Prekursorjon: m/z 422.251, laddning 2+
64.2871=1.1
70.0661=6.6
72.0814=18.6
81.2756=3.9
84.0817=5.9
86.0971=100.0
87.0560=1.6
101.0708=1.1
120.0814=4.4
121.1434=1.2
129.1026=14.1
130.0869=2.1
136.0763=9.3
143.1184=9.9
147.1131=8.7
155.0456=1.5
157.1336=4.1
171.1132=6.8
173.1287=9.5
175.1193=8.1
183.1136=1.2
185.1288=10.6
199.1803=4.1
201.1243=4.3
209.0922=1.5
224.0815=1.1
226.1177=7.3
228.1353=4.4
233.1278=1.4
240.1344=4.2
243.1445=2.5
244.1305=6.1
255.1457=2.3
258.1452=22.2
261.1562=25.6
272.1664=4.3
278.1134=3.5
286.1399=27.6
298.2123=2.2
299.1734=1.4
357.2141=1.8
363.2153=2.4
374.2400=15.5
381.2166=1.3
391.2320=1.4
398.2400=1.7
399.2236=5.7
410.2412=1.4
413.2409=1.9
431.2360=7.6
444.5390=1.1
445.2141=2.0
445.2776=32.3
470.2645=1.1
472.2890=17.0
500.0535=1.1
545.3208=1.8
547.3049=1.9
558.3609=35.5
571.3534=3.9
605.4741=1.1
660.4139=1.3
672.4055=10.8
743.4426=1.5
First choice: [+27.9949]-SGLLALNK
Confidence: 80%
Other contenders: S[+27.9949]GLLALNK, probability 5%
Protein: ATP citrate synthase (acl2, A0A8S8ZNP2) | Residues: 88-95 | Species: Sordaria macrospora
Peak assignments (best match):
84.0817,Imm-K-17
86.0971,Imm-L/I
87.0560,Imm-N
129.1026,y1-18
130.0869,y1-17
143.1184,internal-GL-28
147.1131,y1
155.0456,b2-18
157.1336,internal-LA-28
171.1132,internal-GL
185.1288,internal-LA
228.1353,internal-LN
243.1445,y2-18
244.1305,y2-17
258.1452,a3
261.1562,y2
286.1399,b3
298.2123,internal-LLA
299.1734,internal-ALN
357.2141,y3-17
374.2400,y3
381.2166,b4-18
399.2236,b4
413.2409,precursor-18^2+
445.2776,y4
470.2645,b5
558.3609,y5

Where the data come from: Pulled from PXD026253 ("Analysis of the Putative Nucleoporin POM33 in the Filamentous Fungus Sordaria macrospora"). The sample material stems from Sordaria macrospora. The sample: material: mycelium; medium: biomalt maize medium (BMM), liquid; time: 3 days growth; extract: anti-TagRFP-T pulldown, in-gel tryptic digest. The proteins underwent trypsin digestion. The instrument was Q Exactive HF. Processing: isotope clusters collapsed and converted to charge 1; other peaks left as measured.